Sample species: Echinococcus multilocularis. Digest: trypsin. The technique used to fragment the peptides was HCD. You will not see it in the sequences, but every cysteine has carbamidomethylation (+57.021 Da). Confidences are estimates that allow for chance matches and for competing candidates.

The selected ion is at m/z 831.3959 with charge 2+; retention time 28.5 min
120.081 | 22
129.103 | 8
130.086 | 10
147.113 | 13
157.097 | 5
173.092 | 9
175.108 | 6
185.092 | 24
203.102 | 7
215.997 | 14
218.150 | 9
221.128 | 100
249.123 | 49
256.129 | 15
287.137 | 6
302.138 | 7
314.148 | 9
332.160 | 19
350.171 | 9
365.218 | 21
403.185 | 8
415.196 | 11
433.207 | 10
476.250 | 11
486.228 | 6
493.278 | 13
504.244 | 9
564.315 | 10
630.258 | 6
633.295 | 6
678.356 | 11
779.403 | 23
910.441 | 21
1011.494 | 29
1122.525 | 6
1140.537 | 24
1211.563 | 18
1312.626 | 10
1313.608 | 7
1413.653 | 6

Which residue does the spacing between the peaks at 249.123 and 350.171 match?
The two peaks differ by 101.048; this matches threonine (T), residue mass 101.048.

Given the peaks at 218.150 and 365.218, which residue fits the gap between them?
With a residue mass of 147.068, phenylalanine (F) matches the gap of 147.068.

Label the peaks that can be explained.
147.113: y1 +K, 218.150: y2 +A, 365.218: y3 +F, 493.278: y4 +Q, 564.315: y5 +A, 678.356: y6 +N, 779.403: y7 +T, 910.441: y8 +M, 1011.494: y9 +T, 1140.537: y10 +E, 1211.563: y11 +A, 1312.626: y12 +T, 1413.653: y13 +T, 249.123: b2 +TF, 350.171: b3 +T, 129.103: y1-H2O, 130.086: y1-NH3, 476.250: y4-NH3, 1122.525: y10-H2O, 332.160: b3-H2O, 433.207: b4-H2O, 504.244: b5-H2O, 633.295: b6-H2O, 221.128: a2, 173.092: int. TA, 175.108: int. TT-CO, 185.092: int. TT-H2O, 203.102: int. TT, 287.137: int. TNA, 314.148: int. NAQ, 403.185: int. TTAE, 415.196: int. TNAQ, 120.081: F immonium

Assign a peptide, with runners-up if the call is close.
1. TFTTAETMTNAQFAK (99%)

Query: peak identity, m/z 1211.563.
The identity of the m/z 1211.563 peak is y11: the last 11 residues (AETMTNAQFAK), charge 1+.

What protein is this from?
Glucose-6-phosphate isomerase (PGI, A7LKP5), residues 203 to 217.

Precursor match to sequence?
Calculated m/z: 831.3956; error: +0.3 ppm.

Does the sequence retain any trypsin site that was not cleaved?
Zero.